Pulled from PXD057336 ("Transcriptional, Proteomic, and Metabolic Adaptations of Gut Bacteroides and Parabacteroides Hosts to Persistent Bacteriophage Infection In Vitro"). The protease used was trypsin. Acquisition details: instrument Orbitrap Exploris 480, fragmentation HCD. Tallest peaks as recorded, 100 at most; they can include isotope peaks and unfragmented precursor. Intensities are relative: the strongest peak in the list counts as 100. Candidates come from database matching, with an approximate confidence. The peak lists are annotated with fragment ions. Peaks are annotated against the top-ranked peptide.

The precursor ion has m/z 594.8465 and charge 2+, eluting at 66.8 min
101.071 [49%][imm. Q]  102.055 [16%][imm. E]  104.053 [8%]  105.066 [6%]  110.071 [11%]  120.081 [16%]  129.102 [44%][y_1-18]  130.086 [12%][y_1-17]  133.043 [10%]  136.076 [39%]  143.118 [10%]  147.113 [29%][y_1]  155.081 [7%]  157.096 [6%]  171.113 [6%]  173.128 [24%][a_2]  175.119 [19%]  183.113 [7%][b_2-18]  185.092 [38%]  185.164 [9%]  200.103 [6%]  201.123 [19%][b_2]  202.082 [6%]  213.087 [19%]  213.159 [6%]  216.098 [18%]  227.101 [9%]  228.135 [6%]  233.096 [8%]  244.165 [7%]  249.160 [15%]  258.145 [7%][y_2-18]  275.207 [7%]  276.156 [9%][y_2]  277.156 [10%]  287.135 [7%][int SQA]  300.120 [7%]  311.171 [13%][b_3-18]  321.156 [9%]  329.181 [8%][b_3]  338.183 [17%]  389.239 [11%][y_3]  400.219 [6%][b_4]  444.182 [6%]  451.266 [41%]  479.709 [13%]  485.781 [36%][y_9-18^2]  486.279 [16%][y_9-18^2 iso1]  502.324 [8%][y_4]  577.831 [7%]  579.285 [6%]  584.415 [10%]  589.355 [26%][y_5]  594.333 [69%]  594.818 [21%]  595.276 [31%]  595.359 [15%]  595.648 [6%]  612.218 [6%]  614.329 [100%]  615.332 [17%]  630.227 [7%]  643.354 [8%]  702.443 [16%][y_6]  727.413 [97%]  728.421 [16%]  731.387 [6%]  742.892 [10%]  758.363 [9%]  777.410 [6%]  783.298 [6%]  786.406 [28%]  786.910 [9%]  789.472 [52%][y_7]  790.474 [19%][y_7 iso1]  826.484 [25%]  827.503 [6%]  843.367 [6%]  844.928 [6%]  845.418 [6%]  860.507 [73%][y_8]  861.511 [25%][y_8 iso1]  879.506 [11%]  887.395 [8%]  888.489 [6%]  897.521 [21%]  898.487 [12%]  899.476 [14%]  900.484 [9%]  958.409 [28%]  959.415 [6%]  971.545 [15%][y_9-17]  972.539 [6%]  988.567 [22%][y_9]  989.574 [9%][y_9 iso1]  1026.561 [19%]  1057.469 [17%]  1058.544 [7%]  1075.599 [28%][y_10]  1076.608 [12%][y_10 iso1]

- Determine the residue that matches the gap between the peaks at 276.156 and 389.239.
  Subtraction gives 113.083, which matches the residue mass of leucine or isoleucine (L/I) (113.084).

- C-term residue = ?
  K (lysine).

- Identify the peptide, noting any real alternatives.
  1. LSQASLSLLEK, very strong
Likely also present: DPSNSEKEAVLYIYR (3+, m/z 595.30): 175.119 [y_1], 213.087 [b_2], 300.120 [b_3], 338.183 [y_2], 451.266 [y_3], 614.329 [y_4], 727.413 [y_5], 826.484 [y_6], 897.521 [y_7], 958.409 [b_9], 1026.561 [y_8]